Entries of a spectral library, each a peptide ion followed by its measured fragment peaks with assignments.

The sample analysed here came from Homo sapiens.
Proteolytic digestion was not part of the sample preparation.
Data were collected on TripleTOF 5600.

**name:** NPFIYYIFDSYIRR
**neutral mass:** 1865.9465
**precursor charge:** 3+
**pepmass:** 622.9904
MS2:
(120.072; 291)|(120.079; 433) = Imm-F|(136.068; 208)|(136.073; 342) = Imm-Y|(184.108; 136) = a2|(227.109; 139)
(235.185; 157)|(245.129; 209)|(255.111; 140)|(255.114; 140)|(257.200; 140)|(325.112; 144)
(359.164; 174) = b3|(392.604; 179)|(394.974; 179)|(423.198; 149)|(423.206; 149)|(423.218; 149)
(465.316; 226)|(507.248; 153)|(509.206; 313)|(544.289; 155)|(584.973; 478) = y13^3+|(597.266; 157)
(597.276; 157)|(611.642; 316)|(649.232; 160)|(649.368; 488)|(677.365; 323) = y5-17|(694.404; 224) = y5
(694.411; 182)|(698.357; 496) = y10^2+|(713.428; 244)|(754.900; 422) = y11^2+|(755.412; 504) = y11^2+ isotope|(764.328; 368)
(828.434; 516) = y12^2+|(939.479; 358) = y7-17|(956.497; 263) = y7|(999.441; 178)|(1024.535; 140)|(1052.564; 181) = y8-17
(1069.571; 363)|(1069.582; 272) = y8|(1074.496; 164)|(1232.621; 358)|(1232.651; 954) = y9|(1232.659; 285)
(1352.660; 170)|(1395.676; 1000)|(1395.690; 802) = y10|(1507.807; 227)|(1508.810; 323) = y11|(1612.875; 314)
(1655.820; 528) = y12|(1752.879; 423)|(1752.930; 324) = y13|(1831.930; 377)|(1832.894; 567)|(1866.948; 439) = precursor
(1866.978; 659)|(2247.150; 219)|(2464.234; 314)|(2494.817; 223)
Estimated probability: 99%

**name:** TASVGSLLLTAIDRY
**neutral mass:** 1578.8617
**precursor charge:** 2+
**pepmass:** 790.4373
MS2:
(110.072; 367)|(242.108; 537)|(242.119; 440) = b3-18|(289.179; 238)|(289.189; 238)|(309.144; 248)
(338.186; 394) = y2|(338.193; 295)|(345.167; 244)|(345.180; 414)|(401.221; 458)|(413.243; 317)
(417.170; 334)|(539.329; 238) = y9^2+|(545.231; 239)|(579.270; 249)|(592.242; 252)|(598.318; 447) = b7-18
(637.332; 463) = y5|(710.348; 259)|(738.345; 292)|(738.365; 583)|(738.376; 668) = y6|(738.391; 292)
(760.438; 291)|(772.401; 440)|(772.405; 602)|(772.413; 283)|(772.421; 587)|(851.444; 913)
(851.465; 499) = y7|(851.471; 890)|(851.498; 293)|(907.518; 298)|(928.486; 343)|(928.503; 334)
(964.512; 592)|(964.525; 822)|(964.538; 416)|(964.547; 314) = y8|(964.551; 314)|(964.577; 314)
(1077.593; 326)|(1077.602; 326)|(1077.644; 431) = y9|(1164.628; 443) = y10|(1203.676; 328) = y11-18|(1221.634; 341)
(1221.654; 341)|(1221.659; 450)|(1221.664; 341)|(1221.678; 670)|(1221.688; 1000) = y11|(1221.698; 561)
(1221.703; 670)|(1221.708; 341)|(1221.713; 341)|(1221.733; 341)|(1221.742; 450)|(1237.639; 331)
(1273.619; 335)|(1601.951; 367)|(1799.918; 386)|(2132.136; 352)
Estimated probability: 99%

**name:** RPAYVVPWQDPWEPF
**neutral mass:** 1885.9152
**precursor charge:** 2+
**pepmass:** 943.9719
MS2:
(136.074; 97) = Imm-Y|(239.155; 88)|(256.148; 88)|(263.126; 76)|(263.131; 117)|(263.140; 171) = y2
(263.144; 102)|(263.151; 76)|(284.136; 75)|(284.143; 104)|(399.184; 77)|(412.202; 98) = int. PWQ
(413.179; 96) = int. PWE|(413.185; 135)|(451.221; 67)|(527.222; 107) = int. PWQD|(527.239; 71)|(559.321; 96)
(559.332; 74) = a5|(565.267; 98)|(587.335; 151) = b5|(587.342; 106)|(658.379; 72)|(658.395; 158)
(658.406; 129) = a6|(658.423; 86)|(686.375; 130)|(686.387; 205)|(686.395; 72) = b6|(686.405; 336)
(686.417; 324)|(773.356; 74)|(939.403; 91)|(939.420; 110)|(965.463; 73)|(969.515; 73)
(969.535; 70) = b8|(1016.501; 76)|(1069.568; 170)|(1097.569; 97)|(1097.585; 194) = b9|(1097.604; 130)
(1194.585; 99)|(1194.610; 86) = b10-18|(1201.525; 83) = y9|(1212.553; 177)|(1212.612; 1000) = b10|(1212.685; 183)
(1315.735; 132)|(1437.738; 72)|(1461.575; 67)|(1467.762; 71) = a12|(1467.809; 71)|(1495.733; 107) = b12
(1535.874; 69)|(1623.826; 86)|(1649.868; 80)|(1677.818; 74)|(1770.002; 84)|(2209.080; 76)
(2279.226; 127)|(2580.319; 65)|(2591.295; 67)|(2781.443; 70)
Estimated probability: 99%